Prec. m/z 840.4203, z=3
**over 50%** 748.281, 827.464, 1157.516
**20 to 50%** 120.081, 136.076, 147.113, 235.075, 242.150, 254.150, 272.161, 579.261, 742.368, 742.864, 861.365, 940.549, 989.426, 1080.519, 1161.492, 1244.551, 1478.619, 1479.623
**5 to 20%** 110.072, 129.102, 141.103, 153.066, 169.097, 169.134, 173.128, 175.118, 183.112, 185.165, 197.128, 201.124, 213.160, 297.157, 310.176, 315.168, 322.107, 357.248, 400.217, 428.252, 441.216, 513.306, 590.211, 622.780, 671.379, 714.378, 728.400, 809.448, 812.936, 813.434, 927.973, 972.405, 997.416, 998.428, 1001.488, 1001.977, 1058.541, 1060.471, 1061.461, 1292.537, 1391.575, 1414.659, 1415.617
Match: AAVYLM(ox)DDPLAALDAHVSQEVFK
Confidence: highly likely
PTMs: oxidation on M6
Calculated mass: 2518.2414 Da
Precursor mass error: -0.9 ppm
Share of listed intensity explained: 17%
Backbone bonds with an ion: 6 of 22
Source protein: ATP-binding cassette sub-family C member 6 (Abcc6, O88269)
Location: 769-791
Order taken from the database: A1-V3, Y4-L5, P9-E20, V21-F22
What each peak is: 120.081 = imm. F, 242.150 = b3, 147.113 = y1, 136.076 = imm. Y, 813.434 = y15++ M+1, 129.102 = y1-H2O, 197.128 = y3++, 812.936 = y15++, 1001.488 = y18++, 110.072 = imm. H, 927.973 = y17++

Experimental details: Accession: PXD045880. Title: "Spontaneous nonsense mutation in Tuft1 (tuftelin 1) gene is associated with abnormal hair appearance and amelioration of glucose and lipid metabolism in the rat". Organism: Rattus norvegicus. Experimental condition: strain: BXH6 recombinant inbred; material: liver; genotype: wild type. The digestion used trypsin. Mass spectrometer Orbitrap Exploris 480, fragmentation HCD.